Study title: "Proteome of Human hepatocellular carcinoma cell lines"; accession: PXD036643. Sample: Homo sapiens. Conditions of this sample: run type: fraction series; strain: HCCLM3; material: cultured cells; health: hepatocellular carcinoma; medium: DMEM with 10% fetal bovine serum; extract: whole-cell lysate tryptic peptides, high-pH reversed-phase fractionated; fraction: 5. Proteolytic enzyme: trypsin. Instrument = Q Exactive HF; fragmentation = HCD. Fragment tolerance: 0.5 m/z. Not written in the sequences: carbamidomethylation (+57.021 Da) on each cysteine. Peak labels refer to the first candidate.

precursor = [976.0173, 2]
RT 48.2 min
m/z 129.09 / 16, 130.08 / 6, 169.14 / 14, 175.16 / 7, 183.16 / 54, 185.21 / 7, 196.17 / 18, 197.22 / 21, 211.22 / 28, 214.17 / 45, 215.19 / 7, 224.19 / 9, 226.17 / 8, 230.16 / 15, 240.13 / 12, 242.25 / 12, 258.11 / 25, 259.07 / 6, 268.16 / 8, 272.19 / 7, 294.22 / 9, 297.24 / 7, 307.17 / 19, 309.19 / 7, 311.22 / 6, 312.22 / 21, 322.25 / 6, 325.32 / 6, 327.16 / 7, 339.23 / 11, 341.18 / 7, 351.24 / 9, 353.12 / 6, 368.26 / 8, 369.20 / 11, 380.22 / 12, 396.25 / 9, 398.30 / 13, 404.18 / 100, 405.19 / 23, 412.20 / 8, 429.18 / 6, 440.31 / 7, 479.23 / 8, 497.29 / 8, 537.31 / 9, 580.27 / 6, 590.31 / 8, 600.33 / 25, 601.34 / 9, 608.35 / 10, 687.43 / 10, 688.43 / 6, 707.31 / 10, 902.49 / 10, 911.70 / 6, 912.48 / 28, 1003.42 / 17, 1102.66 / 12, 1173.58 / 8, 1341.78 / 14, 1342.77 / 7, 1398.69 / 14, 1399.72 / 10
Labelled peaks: 307.17 is y2; 404.18 is y3; 600.33 is y5; 687.43 is y6; 902.49 is y8; 1003.42 is y9; 1102.66 is y10; 1173.58 is y11; 1341.78 is y13; 1398.69 is y14; 912.48 is y18^2; 242.25 is b2; 339.23 is b3; 707.31 is b7; 129.09 is y1-H2O; 224.19 is b2-H2O; 322.25 is b3-NH3; 214.17 is a2; 311.22 is a3; 405.19 is y3 13C; 601.34 is y5 13C; 1342.77 is y13 13C; 1399.72 is y14 13C
Possible identities:
  QIPITGPAAVTSQSPVPCK, secure
PTMs: only the fixed ones; Chemical formula: C85H143N23O27S; Theoretical neutral mass: 1950.0244 Da; Bond coverage: 14 of 18; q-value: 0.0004; Protein match: Regulator of MON1-CCZ1 complex (RMC1, Q96DM3); Protein positions: 316-334; Protein's organism: Homo sapiens; Termini: one end was not made by the enzyme; Order not shown by the fragments: I4-T5, S12-Q13, P15-V16, C18-K19